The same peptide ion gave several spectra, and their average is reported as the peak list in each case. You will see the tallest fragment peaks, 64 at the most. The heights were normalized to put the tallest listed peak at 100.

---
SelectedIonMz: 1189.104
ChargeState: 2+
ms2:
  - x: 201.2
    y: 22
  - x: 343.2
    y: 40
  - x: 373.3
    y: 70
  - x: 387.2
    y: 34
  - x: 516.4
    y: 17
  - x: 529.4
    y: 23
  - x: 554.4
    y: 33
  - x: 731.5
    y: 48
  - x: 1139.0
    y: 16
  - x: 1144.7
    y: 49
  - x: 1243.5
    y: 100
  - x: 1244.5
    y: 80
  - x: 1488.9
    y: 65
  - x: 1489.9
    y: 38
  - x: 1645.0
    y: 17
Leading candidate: VC[Carbamidomethyl]LLSC[Carbamidomethyl]GVSSGLGAVWNVANVSK
ID confidence: tentative
Identified fragments:
373.3	b3
731.5	y7
1144.7	y11
1488.9	y15
1489.9	y15 M+1
1645.0	y17

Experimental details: Species: Zea mays. Fragmentation method: HCD. Expect fragment mass errors of up to 0.5 m/z.